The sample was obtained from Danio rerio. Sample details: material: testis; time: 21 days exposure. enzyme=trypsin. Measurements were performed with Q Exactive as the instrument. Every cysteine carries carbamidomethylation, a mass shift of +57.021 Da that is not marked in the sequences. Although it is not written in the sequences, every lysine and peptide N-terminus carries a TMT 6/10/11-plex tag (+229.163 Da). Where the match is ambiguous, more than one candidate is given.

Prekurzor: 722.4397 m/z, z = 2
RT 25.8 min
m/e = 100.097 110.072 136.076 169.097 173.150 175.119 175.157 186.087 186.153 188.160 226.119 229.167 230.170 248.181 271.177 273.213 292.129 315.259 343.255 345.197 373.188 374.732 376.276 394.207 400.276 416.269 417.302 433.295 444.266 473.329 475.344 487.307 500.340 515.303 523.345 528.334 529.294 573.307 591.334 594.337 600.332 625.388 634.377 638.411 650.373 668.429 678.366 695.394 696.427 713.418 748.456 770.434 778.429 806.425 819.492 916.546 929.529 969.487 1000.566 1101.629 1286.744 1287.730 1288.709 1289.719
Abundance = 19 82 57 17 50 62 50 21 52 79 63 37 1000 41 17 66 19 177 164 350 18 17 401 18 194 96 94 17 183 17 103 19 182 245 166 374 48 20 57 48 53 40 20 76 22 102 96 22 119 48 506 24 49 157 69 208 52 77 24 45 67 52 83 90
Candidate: IGQPAPQFK
Chance of being right: 0.99
Chemical formula: C62[13C]8H112N14[15N]2O16; Calculated monoisotopic mass: 1442.8651 Da; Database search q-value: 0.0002; Source protein: Peroxiredoxin-1 (prdx2, Q6DGJ6); Observed mass: 1442.865 Da; Residues the ladder does not order: P6-Q7
Assigned peaks: y1 +K 376.276 | y2 +F 523.345 | y4 +PQ 748.456 | y4++ 374.732 | y5 +A 819.492 | y6 +P 916.546 | y8 +GQ 1101.629 | b1 +I 343.255 | b2 +G 400.276 | b3 +Q 528.334 | b4 +P 625.388 | b5 +A 696.427 | y3-NH3 634.377 | a1 315.259 | a3 500.340 | a5 668.429 | int PQF 373.188 | int QPAP 394.207 | cleaved tag 230.170